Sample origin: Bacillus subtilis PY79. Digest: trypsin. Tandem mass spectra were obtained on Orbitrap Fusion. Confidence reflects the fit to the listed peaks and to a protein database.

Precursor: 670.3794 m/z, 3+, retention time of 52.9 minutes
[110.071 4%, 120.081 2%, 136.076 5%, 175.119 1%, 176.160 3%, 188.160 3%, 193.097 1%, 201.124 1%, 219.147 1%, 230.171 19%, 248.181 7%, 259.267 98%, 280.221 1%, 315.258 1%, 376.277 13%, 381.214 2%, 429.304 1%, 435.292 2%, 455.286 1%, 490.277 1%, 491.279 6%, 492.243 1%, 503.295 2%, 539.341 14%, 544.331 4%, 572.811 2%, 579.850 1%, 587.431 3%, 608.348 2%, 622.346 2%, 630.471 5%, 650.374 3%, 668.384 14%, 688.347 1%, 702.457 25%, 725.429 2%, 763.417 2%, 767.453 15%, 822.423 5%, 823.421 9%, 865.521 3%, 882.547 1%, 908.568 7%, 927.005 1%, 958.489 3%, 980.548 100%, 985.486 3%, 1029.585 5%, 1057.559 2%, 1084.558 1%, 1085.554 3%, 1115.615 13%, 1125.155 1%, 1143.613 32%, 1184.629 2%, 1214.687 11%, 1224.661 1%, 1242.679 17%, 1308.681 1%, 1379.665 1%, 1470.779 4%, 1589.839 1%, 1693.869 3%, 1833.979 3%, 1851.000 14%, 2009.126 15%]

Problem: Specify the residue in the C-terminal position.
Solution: Lysine (K)

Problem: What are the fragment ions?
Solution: 980.548 (b4), 1143.613 (b5), 702.457 (b2), 230.171 (whole tag), 1242.679 (b6), 2009.126 (precursor), 767.453 (y4), 539.341 (y2), 668.384 (y3), 1115.615 (a5), 376.277 (y1), 1214.687 (a6), 136.076 (Y immonium), 1029.585 (y6), 865.521 (b3), 650.374 (y3-H2O), 587.431 (b1), 572.811 (y7++), 1224.661 (b6-H2O)

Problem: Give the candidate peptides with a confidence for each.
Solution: (tmt)-K(tmt)DYDYVVEYK(tmt)
Est. probability: 0.99